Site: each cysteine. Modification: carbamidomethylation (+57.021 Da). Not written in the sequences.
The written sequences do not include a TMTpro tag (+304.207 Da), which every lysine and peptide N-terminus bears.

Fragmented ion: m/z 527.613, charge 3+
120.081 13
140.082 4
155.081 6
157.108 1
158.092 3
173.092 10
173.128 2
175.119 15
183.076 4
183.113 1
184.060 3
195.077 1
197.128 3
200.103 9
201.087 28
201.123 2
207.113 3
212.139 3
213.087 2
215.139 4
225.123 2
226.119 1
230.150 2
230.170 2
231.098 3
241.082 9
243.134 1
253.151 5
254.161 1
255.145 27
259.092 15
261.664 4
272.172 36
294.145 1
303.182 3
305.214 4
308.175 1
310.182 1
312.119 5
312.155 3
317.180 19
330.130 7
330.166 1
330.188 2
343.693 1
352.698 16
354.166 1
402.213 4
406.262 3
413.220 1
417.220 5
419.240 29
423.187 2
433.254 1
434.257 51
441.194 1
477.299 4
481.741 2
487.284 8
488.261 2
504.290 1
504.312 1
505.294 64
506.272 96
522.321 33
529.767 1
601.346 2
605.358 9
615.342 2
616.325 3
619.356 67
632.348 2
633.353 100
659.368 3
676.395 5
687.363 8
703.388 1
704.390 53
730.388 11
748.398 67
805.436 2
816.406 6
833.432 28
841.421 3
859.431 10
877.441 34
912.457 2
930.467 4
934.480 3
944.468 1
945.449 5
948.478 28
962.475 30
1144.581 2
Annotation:
mz,ion
633.353,b3
506.272,y4
619.356,y5
748.398,y6
505.294,b2
704.390,b4
434.257,b1
272.172,y2
877.441,y7
962.475,b6
419.240,y3
948.478,y8
201.087,internal-AE
833.432,b5
255.145,y2-17
175.119,y1
259.092,internal-EE
120.081,immonium F
730.388,y6-18
173.092,internal-AE-28
859.431,y7-18
200.103,internal-AQ
241.082,internal-EE-18
605.358,a3
687.363,b4-17
487.284,b2-18
330.130,internal-AEE
816.406,b5-17
945.449,b6-17
676.395,a4
312.119,internal-AEE-18
183.076,internal-AE-18
305.214,intact tag
477.299,a2
402.213,y3-17
215.139,internal-EL-28
930.467,y8-18
406.262,a1
231.098,internal-EE-28
616.325,b3-17
312.155,internal-ELS-18
158.092,y1-17
934.480,a6
615.342,b3-18
601.346,y5-18
225.123,internal-EL-18
805.436,a5
201.123,internal-LS
1144.581,b8-18
173.128,internal-LS-28
488.261,y4-18
310.182,y5^2+
254.161,y2-18
243.134,internal-EL
330.166,internal-ELS
183.113,internal-LS-18
529.767,y9-18^2+
944.468,b6-18
157.108,y1-18
Shortlist:
* EAQAEELSFPR: 99%
Molecular formula: C63[13C]7H110N16[15N]2O23
Theoretical neutral mass: 1579.8167 Da
Share of listed intensity explained: 87%
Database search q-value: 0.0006
Measured neutral mass: 1579.817 Da
Peptide ends: one end was not made by the enzyme
Stretches of unproven order: none

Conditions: The sample analysed here came from Mus musculus. Recorded for this sample: extract: streptavidin-enriched biotinylated proteins; fraction: fraction 3. Protease for the digest: trypsin. Method used for fragmentation: HCD.